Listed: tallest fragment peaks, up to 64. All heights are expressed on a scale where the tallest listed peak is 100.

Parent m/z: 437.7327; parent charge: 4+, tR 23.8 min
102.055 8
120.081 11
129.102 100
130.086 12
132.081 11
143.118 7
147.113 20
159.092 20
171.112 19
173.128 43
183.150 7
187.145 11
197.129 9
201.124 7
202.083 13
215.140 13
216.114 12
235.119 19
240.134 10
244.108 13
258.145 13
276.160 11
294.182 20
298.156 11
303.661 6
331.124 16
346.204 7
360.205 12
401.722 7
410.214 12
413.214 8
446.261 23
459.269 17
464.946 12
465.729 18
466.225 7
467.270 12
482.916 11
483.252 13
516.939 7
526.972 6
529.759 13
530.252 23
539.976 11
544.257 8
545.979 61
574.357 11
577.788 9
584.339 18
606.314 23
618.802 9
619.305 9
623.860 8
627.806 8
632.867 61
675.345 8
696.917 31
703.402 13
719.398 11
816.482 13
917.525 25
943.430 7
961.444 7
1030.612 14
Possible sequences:
#1 SLTPLFKTGEHQDFK - secure, 99%
Mods: none
Elemental formula: C80H122N20O24
Calculated monoisotopic mass: 1746.8941 Da
Mass error: +4.3 ppm
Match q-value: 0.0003
Taxon: Akkermansia muciniphila
Measured neutral mass: 1746.902 Da
Residues the ladder does not order: S1-L2, F6-K7, T8-D13
Assignments:
immonium E: 102.06
immonium F: 120.08
y1-H2O: 129.10
y1-NH3: 130.09
y1: 147.11
a2: 173.13
b2: 201.12
y2: 294.18
y12^3: 482.92
y12^3 iso1: 483.25
y10^2: 618.80
y10^2 iso1: 619.31
y11^2: 675.35
y8-H2O: 943.43
y8: 961.44
Probably mixed in: LGWKPHITLEKGLEK, 4+, precursor 438.01. Ions: b2 171.11, y4 446.26, y5 574.36, y6 703.40, b6 719.40, y7 816.48, y8 917.53, y9 1030.61

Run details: organism=Akkermansia muciniphila ATCC BAA-835. The study examines how the gut bacterium Akkermansia muciniphila MucT adapts at the proteome level to dietary proanthocyanidins, with attention to iron acquisition and xenosiderophore uptake. Cultures were grown in basal medium with cranberry PACs, grape skin PACs, urolithin A or a vehicle control, in triplicate, and harvested after 12 and 21 hours. Experimental condition: strain: MucT (ATCC BAA-835); material: cells; medium: basal medium; treatment: vehicle control; time: 12 h. The proteins were cleaved with trypsin. Instrument and fragmentation method: Orbitrap Exploris 480, HCD.